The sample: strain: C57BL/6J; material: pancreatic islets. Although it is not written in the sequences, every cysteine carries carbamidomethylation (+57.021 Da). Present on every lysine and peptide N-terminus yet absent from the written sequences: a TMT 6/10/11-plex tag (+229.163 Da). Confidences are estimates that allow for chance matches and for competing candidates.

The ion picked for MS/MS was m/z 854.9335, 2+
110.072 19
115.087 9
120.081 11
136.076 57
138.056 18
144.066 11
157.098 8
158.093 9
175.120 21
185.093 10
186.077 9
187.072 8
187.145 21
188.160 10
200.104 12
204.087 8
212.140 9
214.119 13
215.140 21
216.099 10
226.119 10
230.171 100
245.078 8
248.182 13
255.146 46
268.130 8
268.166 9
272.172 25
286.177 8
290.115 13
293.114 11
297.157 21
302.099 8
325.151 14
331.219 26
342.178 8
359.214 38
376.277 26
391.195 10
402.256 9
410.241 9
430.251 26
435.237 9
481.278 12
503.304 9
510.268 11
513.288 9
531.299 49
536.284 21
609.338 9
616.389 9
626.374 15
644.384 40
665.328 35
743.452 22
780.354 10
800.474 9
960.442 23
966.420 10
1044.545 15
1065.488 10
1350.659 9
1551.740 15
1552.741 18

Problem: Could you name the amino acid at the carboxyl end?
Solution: Arginine, i.e. R.

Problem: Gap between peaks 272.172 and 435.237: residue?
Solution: Gap: 163.065 | Match: tyrosine (Y) | Residue mass: 163.063

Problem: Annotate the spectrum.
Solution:
230.171 → tag ion
136.076 → imm(Y)
531.299 → b3
255.146 → y2-17
644.384 → b4
359.214 → b1
665.328 → y5
331.219 → a1
430.251 → b2
272.172 → y2
743.452 → b5
536.284 → y4
187.145 → int. TI-28
215.140 → int. TI
175.120 → y1
626.374 → b4-18
1044.545 → b8
1065.488 → y9
966.420 → y8
780.354 → y6
616.389 → a4
503.304 → a3
800.474 → b6
513.288 → b3-18
435.237 → y3
1350.659 → y12
158.093 → y1-17
268.166 → int. ATI-18
402.256 → a2
245.078 → int. EN[Deamidated]
187.072 → int. GE
302.099 → int. GEN[Deamidated]
157.098 → int. VG
286.177 → int. ATI

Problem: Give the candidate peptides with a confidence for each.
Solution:
1) EATIVGEN[Deamidated]ETYPR (confident)

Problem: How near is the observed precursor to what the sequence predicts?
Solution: Calculation gives m/z 854.9332, hence an error of +0.4 ppm.